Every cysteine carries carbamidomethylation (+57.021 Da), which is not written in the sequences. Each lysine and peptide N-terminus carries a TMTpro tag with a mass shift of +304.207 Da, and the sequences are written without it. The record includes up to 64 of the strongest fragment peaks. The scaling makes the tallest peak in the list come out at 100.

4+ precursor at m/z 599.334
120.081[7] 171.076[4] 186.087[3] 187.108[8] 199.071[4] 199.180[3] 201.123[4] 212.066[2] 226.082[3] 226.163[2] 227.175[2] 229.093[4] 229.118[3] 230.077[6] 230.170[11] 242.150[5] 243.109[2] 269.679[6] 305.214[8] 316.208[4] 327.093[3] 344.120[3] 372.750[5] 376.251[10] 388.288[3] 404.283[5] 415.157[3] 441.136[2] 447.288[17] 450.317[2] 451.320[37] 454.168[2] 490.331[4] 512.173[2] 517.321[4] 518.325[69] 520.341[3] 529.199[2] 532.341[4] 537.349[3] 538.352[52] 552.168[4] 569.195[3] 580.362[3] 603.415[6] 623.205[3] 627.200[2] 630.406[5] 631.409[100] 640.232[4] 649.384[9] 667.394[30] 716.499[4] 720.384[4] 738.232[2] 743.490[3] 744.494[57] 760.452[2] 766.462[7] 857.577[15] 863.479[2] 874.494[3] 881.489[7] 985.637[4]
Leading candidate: AAALLLQNDNNADVESK (confidence 99%)
Modified residues: only the fixed ones | Calculated mass: 2393.3047 Da | Intensity explained: 80% | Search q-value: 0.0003 | Protein match: Ankyrin-3 (ANK3, Q12955) | Residues: 217-233 | Protein's organism: Homo sapiens | Order not shown by the fragments: N8-A12
Peak assignments:
120.081[7][?] 171.076[4][?] 186.087[3][internal NA] 187.108[8][?] 199.071[4][?] 199.180[3][internal LL-CO] 201.123[4][internal VE-CO] 212.066[2][?] 226.082[3][?] 226.163[2][y1^2] 227.175[2][internal LL] 229.093[4][internal NN] 229.118[3][internal VE] 230.077[6][internal ND] 230.170[11][?] 242.150[5][internal LQ] 243.109[2][internal QN] 269.679[6][y2^2] 305.214[8][intact tag] 316.208[4][?] 327.093[3][?] 344.120[3][internal NDN] 372.750[5][?] 376.251[10][b1] 388.288[3][?] 404.283[5][?] 415.157[3][internal DNNA] 441.136[2][?] 447.288[17][b2] 450.317[2][?] 451.320[37][y1] 454.168[2][?] 490.331[4][a3] 512.173[2][?] 517.321[4][?] 518.325[69][b3] 520.341[3][y2-H2O] 529.199[2][?] 532.341[4][?] 537.349[3][?] 538.352[52][y2] 552.168[4][?] 569.195[3][?] 580.362[3][?] 603.415[6][a4] 623.205[3][?] 627.200[2][?] 630.406[5][?] 631.409[100][b4] 640.232[4][?] 649.384[9][y3-H2O] 667.394[30][y3] 716.499[4][a5] 720.384[4][?] 738.232[2][?] 743.490[3][?] 744.494[57][b5] 760.452[2][?] 766.462[7][y4] 857.577[15][b6] 863.479[2][y5-H2O] 874.494[3][?] 881.489[7][y5] 985.637[4][b7]

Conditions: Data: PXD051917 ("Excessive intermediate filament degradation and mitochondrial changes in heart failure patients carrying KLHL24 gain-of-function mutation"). The sample derives from Homo sapiens. Cardiomyocytes were lysed in SDS, reduced, alkylated, digested with trypsin, labelled with TMTpro, pooled and split into 20 high-pH fractions. FFPE heart tissue was digested label-free. Both were run on nanoLC C18 with Orbitrap Exploris 480 DDA. enzyme=trypsin. Tandem mass spectra were obtained on Orbitrap Exploris 480 by means of HCD fragmentation.